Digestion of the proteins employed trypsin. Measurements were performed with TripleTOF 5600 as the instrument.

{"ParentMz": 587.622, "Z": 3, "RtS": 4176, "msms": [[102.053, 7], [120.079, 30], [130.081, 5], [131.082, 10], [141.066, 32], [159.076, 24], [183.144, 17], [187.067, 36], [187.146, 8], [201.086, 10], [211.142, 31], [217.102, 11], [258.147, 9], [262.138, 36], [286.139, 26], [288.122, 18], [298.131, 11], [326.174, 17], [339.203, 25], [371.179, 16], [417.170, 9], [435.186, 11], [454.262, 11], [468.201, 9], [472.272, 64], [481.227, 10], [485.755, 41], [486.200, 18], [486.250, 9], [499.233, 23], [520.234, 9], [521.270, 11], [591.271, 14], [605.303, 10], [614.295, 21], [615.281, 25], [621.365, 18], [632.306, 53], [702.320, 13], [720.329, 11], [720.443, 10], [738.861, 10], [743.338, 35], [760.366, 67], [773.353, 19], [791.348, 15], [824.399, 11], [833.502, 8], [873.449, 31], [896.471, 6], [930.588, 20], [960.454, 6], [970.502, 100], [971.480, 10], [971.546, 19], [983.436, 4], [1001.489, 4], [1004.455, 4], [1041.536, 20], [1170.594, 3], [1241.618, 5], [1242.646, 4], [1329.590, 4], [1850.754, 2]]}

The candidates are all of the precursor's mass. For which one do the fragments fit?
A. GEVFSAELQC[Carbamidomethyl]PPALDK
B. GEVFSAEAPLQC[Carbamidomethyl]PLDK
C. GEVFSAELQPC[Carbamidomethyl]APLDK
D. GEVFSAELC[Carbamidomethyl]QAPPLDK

B (GEVFSAEAPLQC[Carbamidomethyl]PLDK). A count of matched b and y ions gives 9 for A, 17 for B, 10 for C and 10 for D.

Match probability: 0.99
Fragment matches: y2 +DK at 262.138; y4 +PL at 472.272; y5 +C[Carbamidomethyl] at 632.306; y6 +Q at 760.366; y7 +L at 873.449; y8 +P at 970.502; y8(2+) at 485.755; y9 +A at 1041.536; y9(2+) at 521.270; y10 +E at 1170.594; y11 +A at 1241.618; b3 +GEV at 286.139; b5 +FS at 520.234; b6 +A at 591.271; b7 +E at 720.329; b8 +A at 791.348; b10 +PL at 1001.489; y4-H2O at 454.262; y5-H2O at 614.295; y5-NH3 at 615.281; y6-NH3 at 743.338; b7-H2O at 702.320; b8-H2O at 773.353; a2 at 159.076; a3 at 258.147; int AE at 201.086; int PL at 211.142; int PLQ at 339.203; int FSAE at 435.186; int C[Carbamidomethyl]PLD at 486.200; int PLQC[Carbamidomethyl] at 499.233; immonium E at 102.053; immonium F at 120.079